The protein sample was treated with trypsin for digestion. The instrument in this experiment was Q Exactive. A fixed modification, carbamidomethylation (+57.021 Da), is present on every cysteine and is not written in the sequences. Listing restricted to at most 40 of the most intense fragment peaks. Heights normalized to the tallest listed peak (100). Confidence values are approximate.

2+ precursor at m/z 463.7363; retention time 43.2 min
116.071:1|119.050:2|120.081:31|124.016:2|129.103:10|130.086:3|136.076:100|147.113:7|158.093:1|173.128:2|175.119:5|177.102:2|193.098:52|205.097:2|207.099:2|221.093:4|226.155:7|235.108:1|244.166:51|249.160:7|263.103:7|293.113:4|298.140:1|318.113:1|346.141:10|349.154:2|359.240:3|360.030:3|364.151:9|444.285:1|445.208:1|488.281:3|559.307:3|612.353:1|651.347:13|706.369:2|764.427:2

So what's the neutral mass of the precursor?
By the relation M = (m/z − 1.00728) × 2, M is 925.458 Da.

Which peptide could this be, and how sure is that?
GYFDTVPK
P(correct): 0.99
Competing matches: -

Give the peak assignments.
120.081 immonium F
129.103 y1-H2O
130.086 y1-NH3
136.076 immonium Y
147.113 y1
193.098 a2
221.093 b2
226.155 y2-H2O
235.108 int FD-CO
244.166 y2
263.103 int FD
346.141 int FDT-H2O
364.151 int FDT
444.285 y4
559.307 y5
706.369 y6

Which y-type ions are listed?
y1, y2, y4, y5 and y6.

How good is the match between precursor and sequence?
The m/z calculates to 463.7345, so the error is +3.8 ppm.